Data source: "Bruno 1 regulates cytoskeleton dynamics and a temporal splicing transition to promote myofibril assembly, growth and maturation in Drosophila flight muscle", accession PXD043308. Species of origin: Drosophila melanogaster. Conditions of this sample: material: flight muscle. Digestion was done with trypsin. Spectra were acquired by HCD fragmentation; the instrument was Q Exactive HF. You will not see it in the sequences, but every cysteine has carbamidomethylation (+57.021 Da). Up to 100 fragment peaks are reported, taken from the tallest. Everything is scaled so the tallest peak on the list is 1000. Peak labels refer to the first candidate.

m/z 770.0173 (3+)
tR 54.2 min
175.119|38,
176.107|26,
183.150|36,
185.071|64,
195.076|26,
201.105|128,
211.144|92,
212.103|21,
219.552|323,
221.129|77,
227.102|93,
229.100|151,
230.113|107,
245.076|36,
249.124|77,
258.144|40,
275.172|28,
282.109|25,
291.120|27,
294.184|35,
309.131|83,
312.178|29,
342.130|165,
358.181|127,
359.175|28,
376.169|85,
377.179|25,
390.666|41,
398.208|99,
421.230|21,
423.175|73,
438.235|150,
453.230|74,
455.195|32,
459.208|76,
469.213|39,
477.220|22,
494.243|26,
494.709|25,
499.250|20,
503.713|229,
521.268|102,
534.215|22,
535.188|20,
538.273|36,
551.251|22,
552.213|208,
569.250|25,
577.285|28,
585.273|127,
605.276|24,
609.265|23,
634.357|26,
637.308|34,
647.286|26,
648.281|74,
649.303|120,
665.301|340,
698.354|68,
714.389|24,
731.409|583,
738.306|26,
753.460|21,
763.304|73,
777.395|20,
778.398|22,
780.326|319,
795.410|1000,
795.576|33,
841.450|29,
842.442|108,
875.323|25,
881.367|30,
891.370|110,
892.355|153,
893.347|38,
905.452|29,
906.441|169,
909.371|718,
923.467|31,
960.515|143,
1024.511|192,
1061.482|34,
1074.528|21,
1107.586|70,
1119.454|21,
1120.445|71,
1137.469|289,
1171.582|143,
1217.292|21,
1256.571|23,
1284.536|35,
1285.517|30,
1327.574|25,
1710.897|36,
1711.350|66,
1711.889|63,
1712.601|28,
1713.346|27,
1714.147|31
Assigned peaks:
y6: 795.410
b8: 909.371
y6-CH4SO: 731.409
b6: 665.301
b7: 780.326
b10: 1137.469
b9 2+: 503.713
b5: 552.213
y8: 1024.511
y7-NH3: 906.441
int. DEP: 342.130
b8-NH3: 892.355
int. PM: 229.100
y3: 438.235
y8-CH4SO: 960.515
y9: 1171.582
int. PM-CO: 201.105
int. PLM[+15.9949]: 358.181
y4: 585.273
int. PLM[+15.9949]YQ: 649.303
b8-H2O: 891.370
int. TQ: 230.113
y6 2+: 398.208
int. EP: 227.102
int. PL: 211.144
int. PMF: 376.169
b3: 309.131
int. FT: 249.124
int. FT-CO: 221.129
b6-NH3: 648.281
b4: 423.175
b7-NH3: 763.304
b10-NH3: 1120.445
y9-CH4SO: 1107.586
y5: 698.354
b7 2+: 390.666
y2-NH3: 258.144
int. DE: 245.076
int. PL-CO: 183.150
b11: 1284.536
a6: 637.308
b8 2+: 455.195
y7: 923.467
y2: 275.172
y9-H2O 2+: 577.285
b3-H2O: 291.120
b6-H2O: 647.286
y5-CH4SO: 634.357
b9-H2O 2+: 494.709
int. PMFTQ: 605.276
int. PMFT: 477.220
int. TQ-H2O: 212.103
b10-H2O: 1119.454
b5-NH3: 535.188
Candidates: {"NGHNEIDEPMFTQPLM[+15.9949]YQK": 0.99}
Chemical formula: C100H150N26O33S2
Explained intensity: 79%
Protein match: 2-oxoglutarate dehydrogenase, mitochondrial (Ogdh1, A8JNU6)
Position in protein: 505-523
Observed mass: 2307.030 Da
Stretches of unproven order: N1-H3, Q18-K19